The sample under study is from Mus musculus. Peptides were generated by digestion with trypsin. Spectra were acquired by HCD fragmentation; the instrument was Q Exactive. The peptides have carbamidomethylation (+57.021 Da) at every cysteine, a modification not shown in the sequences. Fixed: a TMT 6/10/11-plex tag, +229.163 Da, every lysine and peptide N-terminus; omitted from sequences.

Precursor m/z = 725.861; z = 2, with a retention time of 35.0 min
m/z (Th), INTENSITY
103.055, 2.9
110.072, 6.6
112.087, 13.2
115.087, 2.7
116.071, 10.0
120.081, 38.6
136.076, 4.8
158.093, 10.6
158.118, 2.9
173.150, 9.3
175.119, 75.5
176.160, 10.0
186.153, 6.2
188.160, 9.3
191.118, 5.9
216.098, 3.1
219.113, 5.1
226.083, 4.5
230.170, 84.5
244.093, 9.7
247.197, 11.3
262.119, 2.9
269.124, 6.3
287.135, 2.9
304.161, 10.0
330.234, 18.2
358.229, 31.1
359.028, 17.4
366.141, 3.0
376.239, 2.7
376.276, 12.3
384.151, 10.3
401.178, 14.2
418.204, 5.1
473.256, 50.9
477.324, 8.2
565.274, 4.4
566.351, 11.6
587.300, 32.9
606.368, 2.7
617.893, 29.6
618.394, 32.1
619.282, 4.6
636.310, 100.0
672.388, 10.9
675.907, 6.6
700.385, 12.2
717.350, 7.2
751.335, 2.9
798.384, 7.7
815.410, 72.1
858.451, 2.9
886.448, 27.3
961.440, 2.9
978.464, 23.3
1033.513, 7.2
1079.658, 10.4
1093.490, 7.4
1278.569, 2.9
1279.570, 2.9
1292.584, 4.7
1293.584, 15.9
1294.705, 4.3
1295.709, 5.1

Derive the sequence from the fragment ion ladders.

The neutral mass is 1449.707 Da for the 2+ precursor at m/z 725.861.

y-ion series, C-terminus onward, starting at 19.018 (water plus a proton):
y1 175.119: +156.101 = R
y2 304.161: +129.042 = E
y3 418.204: +114.043 = N
y4 565.274: +147.070 = F
y5 636.310: +71.036 = A
y6 751.335: +115.025 = D
y8 978.464: +227.129 = tentatively A + R, or L/I + N, or Q + V, order unknown
y9 1093.490: +115.026 = D
Remainder from the last y ion to MH+: 357.22 = Q with the terminal +229.16

b series, read from the N-terminus, beginning at a proton (1.007):
b1 358.229: +357.222 = Q with the terminal +229.16
b2 473.256: +115.027 = D
b3 587.300: +114.044 = N
b4 700.385: +113.085 = L/I
b5 815.410: +115.025 = D
b6 886.448: +71.038 = A
b7 1033.513: +147.065 = F
(MH+ - H2O) less the final b ion: 399.19 = residues left unassigned

Match: QDNLDAFNER, calculated mass 1449.705 Da. The mass differences alone cannot distinguish L from I.

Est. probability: 99%
Peaks accounted for:
* 175.119 = y1
* 304.161 = y2
* 418.204 = y3
* 565.274 = y4
* 636.310 = y5
* 751.335 = y6
* 978.464 = y8
* 1093.490 = y9
* 358.229 = b1
* 473.256 = b2
* 587.300 = b3
* 700.385 = b4
* 815.410 = b5
* 886.448 = b6
* 1033.513 = b7
* 158.093 = y1-NH3
* 287.135 = y2-NH3
* 401.178 = y3-NH3
* 619.282 = y5-NH3
* 961.440 = y8-NH3
* 798.384 = b5-NH3
* 330.234 = a1
* 672.388 = a4
* 858.451 = a6
* 717.350 = precursor-NH3 2+
* 191.118 = internal-AF-CO
* 216.098 = internal-NE-CO
* 219.113 = internal-AF
* 226.083 = internal-NE-H2O
* 244.093 = internal-NE
* 262.119 = internal-FN
* 112.087 = immonium R-NH3
* 120.081 = immonium F
* 230.170 = intact tag